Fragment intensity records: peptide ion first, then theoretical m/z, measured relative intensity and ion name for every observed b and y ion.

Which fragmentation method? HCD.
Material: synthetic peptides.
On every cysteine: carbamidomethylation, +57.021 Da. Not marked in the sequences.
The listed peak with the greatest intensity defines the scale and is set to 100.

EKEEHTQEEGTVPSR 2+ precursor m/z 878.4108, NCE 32
175.119 <14%> [y1] 258.145 <7%> [b2]
359.204 <100%> [y3] 387.187 <16%> [b3]
458.272 <14%> [y4] 516.230 <11%> [b4]
559.320 <6%> [y5] 616.341 <35%> [y6]
620.799 <31%> [y11^2] 653.289 <28%> [b5]
685.321 <7%> [y12^2] 745.384 <30%> [y7]
749.842 <26%> [y13^2] 754.337 <16%> [b6]
813.890 <20%> [y14^2] 874.427 <31%> [y8]
882.395 <6%> [b7] 1002.485 <43%> [y9]
1011.438 <10%> [b8] 1103.533 <76%> [y10]
1140.480 <8%> [b9] 1240.592 <54%> [y11]
1298.550 <9%> [b11] 1369.634 <24%> [y12]
1397.618 <19%> [b12]

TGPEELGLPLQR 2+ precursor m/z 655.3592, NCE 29
159.076 <8%> [b2] 175.119 <32%> [y1]
256.129 <4%> [b3] 303.178 <3%> [y2]
385.172 <8%> [b4] 513.314 <100%> [y4]
514.214 <19%> [b5] 576.325 <73%> [y10^2]
604.835 <9%> [y11^2] 627.298 <11%> [b6]
683.420 <97%> [y6] 684.320 <4%> [b7]
796.504 <50%> [y7] 797.404 <8%> [b8]
925.547 <28%> [y8] 1054.589 <8%> [y9]
1151.642 <5%> [y10]

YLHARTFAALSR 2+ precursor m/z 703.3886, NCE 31
175.119 <100%> [y1] 277.155 <7%> [b2]
375.235 <10%> [y3] 414.214 <62%> [b3]
445.238 <4%> [b7^2] 446.272 <9%> [y4]
461.267 <4%> [y8^2] 480.756 <16%> [b8^2]
485.251 <14%> [b4] 496.785 <18%> [y9^2]
516.275 <51%> [b9^2] 517.309 <8%> [y5]
565.315 <30%> [y10^2] 572.817 <21%> [b10^2]
616.333 <11%> [b11^2] 621.857 <6%> [y11^2]
641.352 <15%> [b5] 664.378 <21%> [y6]
742.399 <4%> [b6] 765.425 <42%> [y7]
889.468 <7%> [b7] 960.505 <16%> [b8]
1031.542 <38%> [b9] 1144.626 <25%> [b10]
1231.658 <28%> [b11]

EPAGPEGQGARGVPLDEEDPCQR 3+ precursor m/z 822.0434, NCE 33
175.119 <6%> [y1] 227.103 <15%> [b2]
280.634 <3%> [y4^2] 298.140 <1%> [b3]
303.178 <1%> [y2] 338.148 <2%> [y5^2]
355.161 <4%> [b4] 463.208 <1%> [y3]
560.261 <100%> [y4] 629.772 <10%> [y10^2]
675.288 <6%> [y5] 785.868 <2%> [y13^2]
804.331 <7%> [y6] 821.386 <2%> [y14^2]
849.897 <11%> [y15^2] 913.926 <4%> [y16^2]
933.373 <12%> [y7] 942.437 <22%> [y17^2]
1006.958 <5%> [y18^2] 1048.400 <15%> [y8]
1055.484 <17%> [y19^2] 1083.995 <16%> [y20^2]
1119.514 <8%> [y21^2] 1258.537 <22%> [y10]

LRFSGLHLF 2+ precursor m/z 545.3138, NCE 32
166.086 <9%> [y1] 270.192 <1%> [b2]
279.170 <11%> [y2] 406.232 <93%> [b7^2]
416.229 <5%> [y3] 462.774 <18%> [b8^2]
561.314 <6%> [b5] 674.398 <100%> [b6]
811.457 <33%> [b7] 820.435 <2%> [y7]

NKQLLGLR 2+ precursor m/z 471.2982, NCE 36
175.119 <26%> [y1] 229.658 <1%> [y4^2]
243.145 <15%> [b2] 288.203 <2%> [y2]
345.224 <24%> [y3] 371.204 <10%> [b3]
414.277 <5%> [y7^2] 458.309 <36%> [y4]
484.288 <1%> [b4] 571.393 <90%> [y5]
597.372 <1%> [b5] 699.451 <100%> [y6]
827.546 <2%> [y7]

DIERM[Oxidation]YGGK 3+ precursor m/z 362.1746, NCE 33
147.113 <100%> [y1] 204.134 <36%> [y2]
229.118 <14%> [b2] 257.635 <3%> [b4^2]
261.156 <42%> [y3] 364.181 <18%> [y6^2]
424.219 <15%> [y4] 428.703 <66%> [y7^2]
514.262 <8%> [b4] 571.254 <8%> [y5]

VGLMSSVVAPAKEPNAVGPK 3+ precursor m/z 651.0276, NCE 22
147.113 <2%> [y1] 157.097 <11%> [b2]
244.166 <4%> [y2] 270.181 <36%> [b3]
301.187 <1%> [y3] 341.698 <2%> [y7^2]
401.222 <9%> [b4] 488.254 <4%> [b5]
554.311 <18%> [y11^2] 575.286 <3%> [b6]
589.830 <16%> [y12^2] 635.347 <3%> [b13^2]
639.364 <30%> [y13^2] 674.354 <6%> [b7]
682.388 <4%> [y7] 688.898 <15%> [y14^2]
732.414 <32%> [y15^2] 773.423 <2%> [b8]
775.930 <100%> [y16^2] 841.451 <83%> [y17^2]
897.993 <19%> [y18^2] 926.503 <47%> [y19^2]
1107.616 <3%> [y11]

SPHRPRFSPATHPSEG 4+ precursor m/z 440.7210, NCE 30
185.092 <16%> [b2] 292.114 <1%> [y3]
322.507 <6%> [b8^3] 354.858 <2%> [b9^3]
389.167 <2%> [y4] 439.741 <3%> [b7^2]
441.701 <100%> [y9^2] 457.906 <12%> [b12^3]
483.257 <22%> [b8^2] 490.257 <4%> [b13^3]
519.267 <16%> [b14^3] 525.931 <1%> [y14^3]
558.282 <2%> [y15^3] 562.282 <6%> [b15^3]
567.302 <9%> [b10^2] 575.305 <2%> [b5]
617.826 <30%> [b11^2] 686.355 <47%> [b12^2]